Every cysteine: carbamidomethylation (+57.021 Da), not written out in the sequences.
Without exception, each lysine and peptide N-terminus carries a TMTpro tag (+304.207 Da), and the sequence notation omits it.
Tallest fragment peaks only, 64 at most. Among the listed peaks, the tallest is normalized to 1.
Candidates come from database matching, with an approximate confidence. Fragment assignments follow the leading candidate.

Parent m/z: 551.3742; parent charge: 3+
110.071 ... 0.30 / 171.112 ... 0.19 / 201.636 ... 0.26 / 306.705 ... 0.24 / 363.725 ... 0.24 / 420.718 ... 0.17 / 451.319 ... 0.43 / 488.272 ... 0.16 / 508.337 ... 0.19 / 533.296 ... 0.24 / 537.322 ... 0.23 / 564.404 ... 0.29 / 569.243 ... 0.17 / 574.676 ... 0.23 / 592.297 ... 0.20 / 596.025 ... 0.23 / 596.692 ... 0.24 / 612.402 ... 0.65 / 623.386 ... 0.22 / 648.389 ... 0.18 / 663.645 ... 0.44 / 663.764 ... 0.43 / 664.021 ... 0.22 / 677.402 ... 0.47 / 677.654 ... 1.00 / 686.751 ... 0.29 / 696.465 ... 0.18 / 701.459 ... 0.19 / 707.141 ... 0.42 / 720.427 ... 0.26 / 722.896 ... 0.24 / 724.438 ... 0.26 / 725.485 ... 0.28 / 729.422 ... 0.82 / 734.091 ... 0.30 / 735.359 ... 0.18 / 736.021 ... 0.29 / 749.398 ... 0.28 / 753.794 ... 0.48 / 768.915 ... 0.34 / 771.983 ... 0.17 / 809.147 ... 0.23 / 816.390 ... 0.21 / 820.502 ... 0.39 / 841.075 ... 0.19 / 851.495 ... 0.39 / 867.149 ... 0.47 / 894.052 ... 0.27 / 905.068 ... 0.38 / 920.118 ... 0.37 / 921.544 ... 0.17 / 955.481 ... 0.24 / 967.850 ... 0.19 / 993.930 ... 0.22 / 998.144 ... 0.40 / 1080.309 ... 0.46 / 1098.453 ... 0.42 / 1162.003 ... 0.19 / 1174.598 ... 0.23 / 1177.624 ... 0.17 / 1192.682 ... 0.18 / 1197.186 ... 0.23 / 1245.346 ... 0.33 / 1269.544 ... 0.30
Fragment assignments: 110.071 Imm-H; 451.319 y1; 564.404 y2; 612.402 b3; 701.459 y3; 725.485 b4
Proposed peptide: PPILIIHLK, fair, 75% or something unlisted, speculative, 25%
Precursor neutral mass: 1651.101 Da

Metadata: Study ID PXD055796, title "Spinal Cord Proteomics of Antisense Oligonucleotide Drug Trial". Source species: Homo sapiens. Sample conditions: run type: fraction series; material: spinal cord tissue; extract: high-pH reversed-phase peptide fraction; fraction: 60. The proteins had been digested by trypsin. Spectra were recorded on Orbitrap Astral using HCD fragmentation.